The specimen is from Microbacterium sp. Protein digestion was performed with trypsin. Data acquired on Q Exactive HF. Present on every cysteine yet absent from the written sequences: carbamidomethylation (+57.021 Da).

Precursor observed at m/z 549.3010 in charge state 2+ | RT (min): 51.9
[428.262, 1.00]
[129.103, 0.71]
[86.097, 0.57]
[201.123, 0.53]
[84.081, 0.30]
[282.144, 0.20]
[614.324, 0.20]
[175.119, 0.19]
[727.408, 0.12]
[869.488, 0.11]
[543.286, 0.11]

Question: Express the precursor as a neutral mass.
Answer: Applying (m/z − 1.00728) × 2 yields 1096.587 Da.

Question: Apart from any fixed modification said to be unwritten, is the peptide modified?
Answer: No reportable modification.

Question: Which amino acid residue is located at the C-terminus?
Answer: Arginine (R)

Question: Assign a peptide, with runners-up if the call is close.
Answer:
1. EVAALADPVGR, 99%

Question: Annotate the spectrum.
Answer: y4 = 428.26 | Imm-L/I = 86.10 | a2 = 201.12 | b3-H2O = 282.14 | y6 = 614.32 | y1 = 175.12 | y7 = 727.41 | y9 = 869.49 | y5 = 543.29

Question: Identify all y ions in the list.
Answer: y1, y4, y5, y6, y7 and y9.

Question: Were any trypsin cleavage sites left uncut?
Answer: The peptide contains none.

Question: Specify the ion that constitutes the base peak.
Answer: The identity of the m/z 428.262 peak is y4: the last 4 residues (PVGR), charge 1+.